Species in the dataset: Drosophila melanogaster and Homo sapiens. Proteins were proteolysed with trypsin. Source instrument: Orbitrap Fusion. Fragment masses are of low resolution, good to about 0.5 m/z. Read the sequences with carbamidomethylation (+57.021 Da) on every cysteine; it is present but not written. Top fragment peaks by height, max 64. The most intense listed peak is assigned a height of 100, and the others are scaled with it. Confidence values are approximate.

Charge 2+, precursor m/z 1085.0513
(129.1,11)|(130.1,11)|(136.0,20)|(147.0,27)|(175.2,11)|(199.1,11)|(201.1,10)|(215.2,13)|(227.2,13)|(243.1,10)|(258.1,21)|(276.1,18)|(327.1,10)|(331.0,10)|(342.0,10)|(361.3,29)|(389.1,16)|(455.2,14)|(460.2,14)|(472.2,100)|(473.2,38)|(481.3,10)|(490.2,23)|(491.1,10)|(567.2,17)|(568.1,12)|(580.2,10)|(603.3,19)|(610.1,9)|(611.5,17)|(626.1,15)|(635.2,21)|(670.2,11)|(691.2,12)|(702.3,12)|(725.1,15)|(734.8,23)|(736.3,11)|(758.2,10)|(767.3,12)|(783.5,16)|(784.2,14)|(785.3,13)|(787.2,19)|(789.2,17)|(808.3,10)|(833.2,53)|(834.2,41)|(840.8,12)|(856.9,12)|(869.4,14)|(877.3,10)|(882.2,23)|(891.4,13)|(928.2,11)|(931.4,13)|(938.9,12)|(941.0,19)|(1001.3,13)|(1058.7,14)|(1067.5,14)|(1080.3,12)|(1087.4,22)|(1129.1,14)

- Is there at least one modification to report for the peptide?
  No, none to report.

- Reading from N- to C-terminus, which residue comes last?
  Residue: lysine (K).

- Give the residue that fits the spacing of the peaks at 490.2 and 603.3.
  They sit 113.1 apart, and that matches leucine or isoleucine (L/I) (residue mass 113.1).

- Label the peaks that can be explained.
    147.0 y1 +K
  276.1 y2 +E
  389.1 y3 +L
  490.2 y4 +T
  603.3 y5 +I
  702.3 y6 +V
  472.2 b4
  670.2 b6 +PT
  833.2 b7 +Y
  129.1 y1-H2O
  130.1 y1-NH3
  258.1 y2-H2O
  931.4 y8-NH3
  455.2 b4-NH3
  136.0 immonium Y
  473.2 b4 M+1
  491.1 y4 M+1

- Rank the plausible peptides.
  VRTDPTYPAGYMDVITLEK (98%)